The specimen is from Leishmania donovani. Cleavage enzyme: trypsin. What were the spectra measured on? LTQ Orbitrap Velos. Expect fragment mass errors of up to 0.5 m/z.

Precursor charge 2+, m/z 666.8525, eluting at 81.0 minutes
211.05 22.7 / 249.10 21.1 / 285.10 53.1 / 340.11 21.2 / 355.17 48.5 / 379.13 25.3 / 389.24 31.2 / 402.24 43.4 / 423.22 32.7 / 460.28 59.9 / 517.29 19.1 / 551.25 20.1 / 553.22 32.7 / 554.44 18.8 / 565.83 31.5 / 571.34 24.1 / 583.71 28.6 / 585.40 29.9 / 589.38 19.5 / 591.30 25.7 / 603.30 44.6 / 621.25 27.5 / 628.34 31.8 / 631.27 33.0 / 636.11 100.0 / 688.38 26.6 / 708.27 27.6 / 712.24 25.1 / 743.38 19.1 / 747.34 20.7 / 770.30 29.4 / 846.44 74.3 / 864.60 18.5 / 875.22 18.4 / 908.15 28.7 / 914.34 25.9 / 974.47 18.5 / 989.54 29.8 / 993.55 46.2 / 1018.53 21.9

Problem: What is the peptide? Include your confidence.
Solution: TTHFSAVEATLR
Match confidence: 0.99

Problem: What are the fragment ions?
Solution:
mz,ion
389.24,y3 +TLR
460.28,y4 +A
589.38,y5 +E
688.38,y6 +V
846.44,y8 +SA
993.55,y9 +F
565.83,y10++ +H
340.11,b3 +TTH
571.34,y5-H2O

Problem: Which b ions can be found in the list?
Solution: b3.